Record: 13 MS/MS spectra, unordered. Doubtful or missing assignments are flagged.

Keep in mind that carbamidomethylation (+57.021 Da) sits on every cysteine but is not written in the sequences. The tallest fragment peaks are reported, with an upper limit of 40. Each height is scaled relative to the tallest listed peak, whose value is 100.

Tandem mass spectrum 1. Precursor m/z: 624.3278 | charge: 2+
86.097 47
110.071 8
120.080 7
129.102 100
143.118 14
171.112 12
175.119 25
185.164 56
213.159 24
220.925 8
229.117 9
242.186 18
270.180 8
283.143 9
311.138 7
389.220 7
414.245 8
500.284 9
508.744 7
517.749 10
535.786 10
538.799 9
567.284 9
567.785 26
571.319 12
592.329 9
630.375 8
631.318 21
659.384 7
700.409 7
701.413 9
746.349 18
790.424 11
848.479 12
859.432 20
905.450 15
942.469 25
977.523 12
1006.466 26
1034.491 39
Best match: IKM(+15.99)IDMPVER
Match probability: 0.99
Calculated monoisotopic mass: 1246.6414 Da
Intensity explained: 38%
Neutral mass: 1246.641 Da
Order taken from the database: P7-E9
Fragment assignments:
L/I immonium	86.097
y8	1006.466
y9++	567.785
y1	175.119
y8-CH4SO	942.469
y5	631.318
y7	859.432
y6	746.349
b2	242.186
y9-CH4SO++	535.786
y4	500.284
precursor-CH4SO++	592.329
b3	389.220

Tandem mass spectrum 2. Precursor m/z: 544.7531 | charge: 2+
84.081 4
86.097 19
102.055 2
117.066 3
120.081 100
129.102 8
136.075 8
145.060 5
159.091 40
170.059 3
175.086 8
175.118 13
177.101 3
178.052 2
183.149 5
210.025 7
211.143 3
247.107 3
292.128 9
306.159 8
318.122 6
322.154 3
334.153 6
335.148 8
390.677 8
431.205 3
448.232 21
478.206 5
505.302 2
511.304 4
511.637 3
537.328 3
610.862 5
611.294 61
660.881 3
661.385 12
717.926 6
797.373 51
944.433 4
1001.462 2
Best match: SGFWYLCR
Match probability: 0.99
Calculated monoisotopic mass: 1087.4909 Da
Intensity explained: 81%
Neutral mass: 1087.492 Da
Order taken from the database: none
Fragment assignments:
F immonium	120.081
y4	611.294
y5	797.373
W immonium	159.091
y3	448.232
L/I immonium	86.097
y1	175.118
b3	292.128
y2	335.148
Y immonium	136.075
y5-NH3++	390.677
int. FW-CO	306.159
int. FW	334.153
y2-NH3	318.122
b2	145.060
b4	478.206
y6	944.433
a2	117.066
y3-NH3	431.205
y7	1001.462

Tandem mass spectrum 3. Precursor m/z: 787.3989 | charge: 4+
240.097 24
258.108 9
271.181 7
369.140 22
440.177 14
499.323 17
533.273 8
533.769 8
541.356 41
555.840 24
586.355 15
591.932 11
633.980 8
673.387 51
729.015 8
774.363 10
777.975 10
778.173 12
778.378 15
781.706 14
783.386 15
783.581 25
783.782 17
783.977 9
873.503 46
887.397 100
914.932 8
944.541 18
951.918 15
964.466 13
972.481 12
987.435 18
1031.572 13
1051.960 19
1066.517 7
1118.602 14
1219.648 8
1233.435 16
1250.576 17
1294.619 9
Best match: not identified
Neutral mass: 3145.566 Da

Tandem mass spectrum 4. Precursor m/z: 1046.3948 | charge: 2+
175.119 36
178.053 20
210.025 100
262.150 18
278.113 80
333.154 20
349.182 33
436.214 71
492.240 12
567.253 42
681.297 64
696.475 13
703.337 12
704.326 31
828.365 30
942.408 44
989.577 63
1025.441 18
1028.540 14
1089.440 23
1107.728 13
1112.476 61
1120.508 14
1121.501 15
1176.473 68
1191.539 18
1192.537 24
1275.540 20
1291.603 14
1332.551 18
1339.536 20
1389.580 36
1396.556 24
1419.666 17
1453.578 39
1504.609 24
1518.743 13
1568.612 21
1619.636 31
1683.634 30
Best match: GGYMDDGGYSM(+15.99)NFNMSSSR
Match probability: 0.99
Calculated monoisotopic mass: 2090.7768 Da
Intensity explained: 67%
Neutral mass: 2090.775 Da
Order taken from the database: G1-Y3
Fragment assignments:
b3	278.113
y4	436.214
y10	1176.473
y6	681.297
y10-CH4SO	1112.476
y8	942.408
y5	567.253
y13	1453.578
y13-CH4SO	1389.580
y1	175.119
y3	349.182
y15-CH4SO	1619.636
y7	828.365
y15	1683.634
y12	1396.556
y14-CH4SO	1504.609
y9	1089.440
y14	1568.612
y11	1339.536
y11-CH4SO	1275.540
y9-CH4SO	1025.441
y12-CH4SO	1332.551
y2	262.150

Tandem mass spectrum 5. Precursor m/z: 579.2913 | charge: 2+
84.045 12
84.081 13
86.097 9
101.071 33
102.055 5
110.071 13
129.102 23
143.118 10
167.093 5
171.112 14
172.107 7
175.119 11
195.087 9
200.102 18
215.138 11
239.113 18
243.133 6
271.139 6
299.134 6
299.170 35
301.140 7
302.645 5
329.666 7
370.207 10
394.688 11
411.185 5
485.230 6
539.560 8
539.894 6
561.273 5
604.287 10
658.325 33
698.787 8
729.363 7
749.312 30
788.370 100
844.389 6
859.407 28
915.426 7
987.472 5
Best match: VAQAPSPCTAR
Match probability: 0.99
Calculated monoisotopic mass: 1156.5659 Da
Intensity explained: 57%
Neutral mass: 1156.568 Da
Order taken from the database: V1-A2, P5-S6, P7-A10
Fragment assignments:
y7	788.370
b3	299.170
Q immonium	101.071
y8	859.407
int. AQ	200.102
b2	171.112
Q-NH3 immonium	84.045
y7++	394.688
y1	175.119
b4	370.207
a2	143.118
y5	604.287
int. AQ-CO	172.107
y9-H2O++	485.230
int. AQA	271.139
y9	987.472
y5++	302.645

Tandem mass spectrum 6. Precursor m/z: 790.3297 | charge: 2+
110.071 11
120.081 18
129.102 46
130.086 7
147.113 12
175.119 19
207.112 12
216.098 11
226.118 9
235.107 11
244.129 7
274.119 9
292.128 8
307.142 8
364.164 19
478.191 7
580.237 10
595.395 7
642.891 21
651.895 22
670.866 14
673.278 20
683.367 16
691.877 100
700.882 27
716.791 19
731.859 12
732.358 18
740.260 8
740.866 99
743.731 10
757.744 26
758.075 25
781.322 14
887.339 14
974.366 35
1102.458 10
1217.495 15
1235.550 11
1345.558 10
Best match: FSGADKSFCSEGCK
Match probability: 0.99
Calculated monoisotopic mass: 1578.6443 Da
Intensity explained: 42%
Neutral mass: 1578.645 Da
Order taken from the database: S10-E11
Fragment assignments:
y1-H2O	129.102
y8	974.366
y12++	673.278
y13++	716.791
y3	364.164
F immonium	120.081
y10	1217.495
precursor-H2O++	781.322
y7	887.339
y1	147.113
a2	207.112
int. SGA	216.098
b2	235.107
y5	580.237
y12	1345.558
y9	1102.458
b3-H2O	274.119
y2	307.142
b3	292.128
y6	740.260
b5	478.191
y1-NH3	130.086

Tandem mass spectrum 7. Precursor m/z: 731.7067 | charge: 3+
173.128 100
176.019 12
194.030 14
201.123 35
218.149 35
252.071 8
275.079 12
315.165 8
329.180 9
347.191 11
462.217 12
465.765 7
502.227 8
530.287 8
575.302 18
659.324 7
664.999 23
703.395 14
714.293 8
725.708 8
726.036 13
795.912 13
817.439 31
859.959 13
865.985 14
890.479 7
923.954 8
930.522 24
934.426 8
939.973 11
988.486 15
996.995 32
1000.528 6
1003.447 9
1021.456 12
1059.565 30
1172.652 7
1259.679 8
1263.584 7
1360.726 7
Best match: TVNCKTETSIELNKLDEAK
Match probability: 0.99
Calculated monoisotopic mass: 2192.0995 Da
Intensity explained: 84%
Neutral mass: 2192.098 Da
Order taken from the database: T1-V2, T6-E7, A18-K19
Fragment assignments:
a2	173.128
y2	218.149
b2	201.123
y17++	996.995
y7	817.439
y9	1059.565
y8	930.522
y17+++	664.999
y5	575.302
b17++	988.486
y6	703.395
y15++	859.959
y14++	795.912
b9	1021.456
int. NC	275.079
y4	462.217
y16++	939.973
y3	347.191
b9-H2O	1003.447
y3-H2O	329.180
b8	934.426
y11	1259.679
b9-H2O++	502.227
y9++	530.287
b3	315.165
b16++	923.954
y10	1172.652
b11	1263.584
y8++	465.765
y12	1360.726

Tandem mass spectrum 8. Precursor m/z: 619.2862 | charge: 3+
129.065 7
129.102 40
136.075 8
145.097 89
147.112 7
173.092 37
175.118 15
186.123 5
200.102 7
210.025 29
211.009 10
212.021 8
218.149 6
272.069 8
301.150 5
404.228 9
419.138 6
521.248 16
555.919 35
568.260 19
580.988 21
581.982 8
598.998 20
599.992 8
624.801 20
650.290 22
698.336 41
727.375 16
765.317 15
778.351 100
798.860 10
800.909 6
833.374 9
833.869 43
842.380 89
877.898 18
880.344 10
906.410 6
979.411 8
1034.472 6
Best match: TAQCFLRVDDESMQR
Match probability: 0.99
Calculated monoisotopic mass: 1854.8353 Da
Intensity explained: 67%
Neutral mass: 1854.837 Da
Order taken from the database: S12-Q14
Fragment assignments:
y12++	778.351
y13++	842.380
a2	145.097
y13-NH3++	833.869
y11++	698.336
b2	173.092
y5	650.290
y10++	624.801
y9++	568.260
y14++	877.898
y4	521.248
y1	175.118
y6	765.317
y7	880.344
y13-H2O++	833.374
y8	979.411
int. AQ	200.102
b3	301.150

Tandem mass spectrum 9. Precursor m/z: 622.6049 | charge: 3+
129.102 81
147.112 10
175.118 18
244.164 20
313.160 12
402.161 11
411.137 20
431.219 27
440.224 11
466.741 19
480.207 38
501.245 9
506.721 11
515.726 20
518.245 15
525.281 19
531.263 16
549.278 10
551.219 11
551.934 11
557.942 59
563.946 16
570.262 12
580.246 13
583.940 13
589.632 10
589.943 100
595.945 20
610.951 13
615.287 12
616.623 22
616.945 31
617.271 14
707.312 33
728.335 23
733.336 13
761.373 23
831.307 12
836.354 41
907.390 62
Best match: SRS(+79.97)PEGHKAEGVESCR
Match probability: 0.85
Other candidates: S(+79.97)RSPEGHKAEGVESCR (0.15)
The peaks do not settle the modification site.
Calculated monoisotopic mass: 1864.7887 Da
Intensity explained: 56%
Neutral mass: 1864.793 Da
Order taken from the database: S1-S3, P4-E5, G6-H7, G11-V12, E13-C15
Fragment assignments under the best match:
precursor-H3PO4+++	589.943
y8	907.390
y7	836.354
b8++	480.207
y6	707.312
b8-H3PO4++	431.219
y13++	728.335
b3	411.137
b9++	515.726
b9-H3PO4++	466.741
y1	175.118
b10-H3PO4++	531.263
y9++	518.245
b7-H3PO4	733.336
b10++	580.246
b3-H3PO4	313.160
b7	831.307
y11++	615.287
y4	551.219
b9-H2O++	506.721
int. PEGHK	549.278

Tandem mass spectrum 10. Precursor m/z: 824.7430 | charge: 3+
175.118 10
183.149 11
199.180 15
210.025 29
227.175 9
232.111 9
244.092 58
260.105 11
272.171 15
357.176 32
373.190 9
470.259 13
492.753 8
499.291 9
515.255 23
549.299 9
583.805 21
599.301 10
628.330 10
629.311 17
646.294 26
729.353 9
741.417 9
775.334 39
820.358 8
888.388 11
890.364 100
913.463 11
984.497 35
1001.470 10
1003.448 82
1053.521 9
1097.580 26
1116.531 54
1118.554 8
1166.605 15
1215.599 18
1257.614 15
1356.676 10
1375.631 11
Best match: DQIIEKDAALCVLIDEMNERP
Match probability: 0.99
Calculated monoisotopic mass: 2471.2036 Da
Intensity explained: 80%
Neutral mass: 2471.207 Da
Order taken from the database: D1-Q2, K6-A8, N18-E19, R20-P21
Fragment assignments:
y7	890.364
y8	1003.448
b2	244.092
y9	1116.531
y6	775.334
b9	984.497
b3	357.176
b10	1097.580
y5	646.294
y4	515.255
y10	1215.599
b11++	629.311
y2	272.171
b11	1257.614
int. II-CO	199.180
b4	470.259
y11	1375.631
int. CV	260.105
b8	913.463
b12	1356.676
b5	599.301
int. II	227.175
int. CV-CO	232.111
int. LCV	373.190
b10++	549.299
b9++	492.753

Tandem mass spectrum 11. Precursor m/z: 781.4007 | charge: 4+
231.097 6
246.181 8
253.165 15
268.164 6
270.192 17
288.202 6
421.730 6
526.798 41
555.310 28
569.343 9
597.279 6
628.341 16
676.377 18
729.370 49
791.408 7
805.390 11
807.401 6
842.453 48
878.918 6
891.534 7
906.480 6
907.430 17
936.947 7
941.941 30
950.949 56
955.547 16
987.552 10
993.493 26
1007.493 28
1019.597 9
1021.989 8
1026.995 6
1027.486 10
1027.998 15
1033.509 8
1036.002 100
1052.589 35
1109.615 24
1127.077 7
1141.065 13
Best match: LRPPPDNQDAYRGEFGSLGPLLCSHVVK
Match probability: 0.99
Calculated monoisotopic mass: 3121.5767 Da
Intensity explained: 83%
Neutral mass: 3121.574 Da
Order taken from the database: L1-R2, P3-D6, N7-D9, A10-E14, S24-V26, V27-K28
Fragment assignments:
b19++	1036.002
b17++	950.949
y6	729.370
y7	842.453
y9++	526.798
y9	1052.589
b17-H2O++	941.941
b18++	1007.493
y10++	555.310
y10	1109.615
b6	676.377
b2	270.192
b16++	907.430
y8	955.547
b2-NH3	253.165
b19-NH3++ isotope	1027.998
b21++	1141.065
b14++	805.390
b19-NH3++	1027.486
y5	569.343
y2	246.181
b9	1033.509
int. LGP	268.164
b19-H2O++	1026.995
b15++	878.918
y7++	421.730

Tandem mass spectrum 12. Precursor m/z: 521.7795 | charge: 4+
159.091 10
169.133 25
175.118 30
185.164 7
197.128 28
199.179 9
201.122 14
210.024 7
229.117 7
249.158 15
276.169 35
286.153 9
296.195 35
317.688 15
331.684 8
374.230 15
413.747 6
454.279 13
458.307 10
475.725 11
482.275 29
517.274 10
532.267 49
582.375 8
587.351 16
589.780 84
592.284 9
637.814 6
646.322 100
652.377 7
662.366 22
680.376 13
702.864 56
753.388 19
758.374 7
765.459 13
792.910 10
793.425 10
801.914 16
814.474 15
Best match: PVVWPTLLDLSRDECKR
Match probability: 0.99
Calculated monoisotopic mass: 2083.0884 Da
Intensity explained: 76%
Neutral mass: 2083.089 Da
Order taken from the database: P1-V2, S11-D13, E14-K16
Fragment assignments:
y10++	646.322
y9++	589.780
y11++	702.864
y8++	532.267
b3	296.195
y1	175.118
b4	482.275
b2	197.128
a2	169.133
b6-H2O	662.366
y12++	753.388
y13++	801.914
int. LS	201.122
a4	454.279
b6	680.376
y7++	475.725
W immonium	159.091
precursor-H2O++++	517.274
y13-H2O++	792.910
y4	592.284
int. VW	286.153
a6	652.377
int. LD	229.117
y10-NH3++	637.814

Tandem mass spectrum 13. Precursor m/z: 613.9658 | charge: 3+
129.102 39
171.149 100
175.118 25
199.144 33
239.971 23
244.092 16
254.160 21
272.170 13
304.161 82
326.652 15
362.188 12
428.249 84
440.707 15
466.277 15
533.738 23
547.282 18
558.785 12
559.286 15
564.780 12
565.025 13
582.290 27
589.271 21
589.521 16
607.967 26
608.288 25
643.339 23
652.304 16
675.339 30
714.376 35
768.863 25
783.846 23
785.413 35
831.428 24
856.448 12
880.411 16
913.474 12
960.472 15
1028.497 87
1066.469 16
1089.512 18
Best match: RPHCTVEEGVQKDER
Match probability: 0.99
Calculated monoisotopic mass: 1838.8693 Da
Intensity explained: 34%
Neutral mass: 1838.876 Da
Order taken from the database: R1-P2, H3-T5, K12-D13
Fragment assignments:
y2	304.161
y5	675.339
precursor-NH3+++	608.288
y1	175.118
b13++	768.863
y7	831.428
b9++	533.738
b2	254.160
y4	547.282
y9	1089.512
b7	880.411
b9	1066.469
b5++	326.652
b7++	440.707
y8	960.472

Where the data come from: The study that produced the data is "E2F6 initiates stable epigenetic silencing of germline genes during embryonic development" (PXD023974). Source organism: Mus musculus. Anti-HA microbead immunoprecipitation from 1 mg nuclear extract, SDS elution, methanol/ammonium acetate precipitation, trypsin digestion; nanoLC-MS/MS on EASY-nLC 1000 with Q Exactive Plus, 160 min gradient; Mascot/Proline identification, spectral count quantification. The peptides were measured on Q Exactive Plus.